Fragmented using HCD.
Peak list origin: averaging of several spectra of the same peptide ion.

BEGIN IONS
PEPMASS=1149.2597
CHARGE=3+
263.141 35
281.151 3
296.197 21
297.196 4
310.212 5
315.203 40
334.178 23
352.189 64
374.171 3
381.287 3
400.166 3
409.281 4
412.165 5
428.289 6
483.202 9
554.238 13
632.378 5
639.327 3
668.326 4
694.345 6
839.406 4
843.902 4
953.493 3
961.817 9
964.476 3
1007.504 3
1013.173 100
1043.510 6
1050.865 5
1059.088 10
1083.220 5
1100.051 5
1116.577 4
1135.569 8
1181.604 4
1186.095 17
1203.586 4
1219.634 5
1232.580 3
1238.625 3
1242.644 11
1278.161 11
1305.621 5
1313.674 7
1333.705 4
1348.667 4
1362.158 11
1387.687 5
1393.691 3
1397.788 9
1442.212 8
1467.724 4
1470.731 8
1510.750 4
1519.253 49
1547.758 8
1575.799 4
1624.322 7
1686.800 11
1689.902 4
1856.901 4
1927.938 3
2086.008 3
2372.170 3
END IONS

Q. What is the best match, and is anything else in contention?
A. VVPLPGPC(+57.02)AAITALSAAGLPSDRFC(+57.02)YEGFLPAK (99%)

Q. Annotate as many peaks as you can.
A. 315.203: y3 +PAK | 428.289: y4 +L | 632.378: y6 +GF | 1387.687: y11 | 694.345: y11++ | 1686.800: y14 +PSD | 843.902: y14++ | 1856.901: y16 +GL | 1927.938: y17 +A | 964.476: y17++ | 2086.008: y19 +SA | 1043.510: y19++ | 1100.051: y20++ +L | 1135.569: y21++ +A | 1186.095: y22++ +T | 1242.644: y23++ +I | 1278.161: y24++ +A | 1313.674: y25++ +A | 1393.691: y26++ +C(+57.02) | 1442.212: y27++ +P | 1470.731: y28++ +G | 1519.253: y29++ +P | 1575.799: y30++ +L | 1050.865: y30+++ | 1624.322: y31++ +P | 1083.220: y31+++ | 296.197: b3 +VVP | 409.281: b4 +L | 297.196: y3-H2O | 1510.750: y29-NH3++ | 381.287: a4 | 310.212: int VPL | 400.166: int PC(+57.02)AA | 412.165: int PGPC(+57.02) | 483.202: int PGPC(+57.02)A | 554.238: int PGPC(+57.02)AA